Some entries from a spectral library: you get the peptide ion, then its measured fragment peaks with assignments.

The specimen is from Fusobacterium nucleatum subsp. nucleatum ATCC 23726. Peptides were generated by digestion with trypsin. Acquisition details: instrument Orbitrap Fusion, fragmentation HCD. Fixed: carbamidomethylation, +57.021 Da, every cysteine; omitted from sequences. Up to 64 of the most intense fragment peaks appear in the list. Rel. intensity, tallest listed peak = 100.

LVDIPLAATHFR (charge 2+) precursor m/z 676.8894
(1140.62 16) y10,(1124.55 6)
(1109.57 2),(1038.54 3)
(1025.59 5) y9,(977.48 4)
(937.49 4),(912.51 100) y8
(895.48 8) y8-NH3,(894.49 3) y8-H2O
(868.48 2),(852.47 2)
(848.44 7),(815.45 8) y7
(749.37 9),(738.40 3)
(733.40 4),(702.37 16) y6
(662.34 4),(631.33 7) y5
(591.33 3) int. PLAATH,(577.31 2)
(563.33 2),(560.29 4) y4
(506.25 7),(459.25 3) y3
(456.76 7) y8 2+,(442.22 2) y3-NH3
(425.24 2) int. VDIP,(413.28 5)
(387.19 3),(353.22 2) int. PLAA
(328.19 62) b3,(322.19 3) y2
(299.14 3),(282.18 3) int. PLA
(277.12 7),(276.16 3)
(261.16 2),(258.15 2)
(249.12 6),(244.13 2) int. AAT
(244.09 4),(233.17 3)
(229.12 3) int. DI,(227.18 10)
(215.14 3),(215.10 2) int. VD
(213.16 23) b2,(211.14 5) int. IP
(201.12 13) int. DI-CO,(199.18 19)
(187.14 3),(187.07 2)
(185.16 28) a2,(183.15 7) int. IP-CO
(183.11 3),(175.12 5) y1
(173.46 6),(147.11 3)
(136.08 10),(130.09 2)
(129.10 6),(120.08 10) F immonium
Confidence in the match: 0.99

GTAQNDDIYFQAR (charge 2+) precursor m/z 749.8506
(1341.61 4),(1270.58 9)
(1269.59 3) y10,(1253.55 20) b11
(1252.56 7) y10-NH3,(1142.52 91)
(1141.53 23) y9,(1125.49 12) b10
(1124.50 7) y9-NH3,(1096.51 4)
(1027.49 36) y8,(923.46 3)
(912.46 56) y7,(797.43 58) y6
(684.35 100) y5,(667.32 6) y5-NH3
(653.79 3),(626.79 18) y10-NH3 2+
(570.21 4),(542.21 6)
(524.20 3),(521.28 49) y4
(504.26 8) y4-NH3,(459.17 3)
(457.12 16),(456.14 9)
(439.20 5) int. YFQ,(439.11 5)
(374.22 22) y3,(357.19 7) y3-NH3
(346.09 7),(344.15 3) int. DDI
(342.09 7),(341.11 5)
(340.16 10) b4-H2O,(339.18 4)
(311.14 3) int. YF,(283.14 3) int. YF-CO
(279.11 3),(276.13 4) int. FQ
(247.14 15),(246.16 18) y2
(230.11 3) b3,(229.13 12) y2-NH3
(226.08 4),(212.10 40) b3-H2O
(202.08 5),(201.12 3)
(200.10 26) int. AQ,(184.11 7)
(183.08 10),(175.12 25) y1
(173.46 3),(173.09 4) int. TA
(167.08 10),(166.05 3)
(159.08 16) b2,(158.09 5) y1-NH3
(155.08 3) int. TA-H2O,(145.10 4) int. TA-CO
(141.07 23) b2-H2O,(136.08 5) Y immonium
(131.08 9) a2,(129.10 5)
Confidence in the match: 0.99

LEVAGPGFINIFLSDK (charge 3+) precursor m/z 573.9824
(949.53 19) y8,(932.55 15)
(836.45 58) y7,(834.39 25)
(833.49 18),(819.43 27) y7-NH3
(802.38 15),(776.47 21)
(771.40 18) b8,(743.41 15) a8
(722.41 23) y6,(698.67 14)
(680.35 12),(664.36 13)
(640.33 14),(624.34 13) b7
(609.33 77) y5,(558.36 20)
(520.32 17),(516.32 13)
(470.26 17) b5,(462.26 45) y4
(375.20 23) int. FIN,(349.17 68) y3
(342.20 21) b3,(331.18 16)
(322.19 14),(294.24 15)
(277.22 62),(262.14 31) y2
(261.16 32),(260.20 15)
(258.15 14),(249.16 15)
(244.17 16),(243.13 56) b2
(233.17 28),(228.13 49) int. VAG
(227.18 23),(226.12 13) int. AGP
(217.14 23),(215.14 54) a2
(215.10 21),(213.16 22)
(212.10 17) int. GPG,(204.13 18)
(201.12 31),(200.14 55)
(199.18 62),(197.13 19)
(193.16 21),(187.14 17)
(187.11 39),(185.16 32)
(183.11 14),(175.12 24)
(173.46 100),(173.45 65)
(173.13 33),(172.11 21)
(171.11 18),(157.13 14)
(147.11 58) y1,(143.12 22)
Confidence in the match: 0.99

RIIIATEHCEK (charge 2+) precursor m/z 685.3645
(934.55 31) b8,(906.55 19) a8
(797.49 82) b7,(795.35 8)
(780.46 9) b7-NH3,(769.50 22) a7
(676.86 17) parent-NH3 2+,(676.37 11) parent-H2O 2+
(668.28 30),(658.30 28)
(640.29 16),(633.24 11)
(623.26 9),(621.32 8)
(615.25 27),(612.31 24) b10 2+
(598.32 8) y10-H2O 2+,(597.24 46)
(587.26 12),(580.22 8)
(579.23 11),(573.25 18) y4
(567.40 12) b5,(566.81 9)
(562.20 10),(554.24 12)
(547.79 18) b9 2+,(539.22 10)
(533.80 26),(528.22 19)
(526.21 8),(502.79 18)
(502.29 17),(496.36 11) b4
(493.18 19),(476.29 16)
(467.78 39) b8 2+,(457.18 25)
(453.78 8),(436.19 43) y3
(413.19 13),(385.20 14)
(342.16 8),(298.10 9)
(290.08 9),(276.16 14) y2
(266.13 39),(258.15 15) y2-H2O
(235.12 17),(228.13 17)
(209.10 100),(207.12 13)
(200.14 13),(195.09 15)
(192.08 29),(181.11 14)
(173.46 27),(173.45 15)
(169.10 8),(166.06 9)
(157.11 8),(147.11 17) y1
(130.09 8) y1-NH3,(129.10 21) y1-H2O
Confidence in the match: 0.99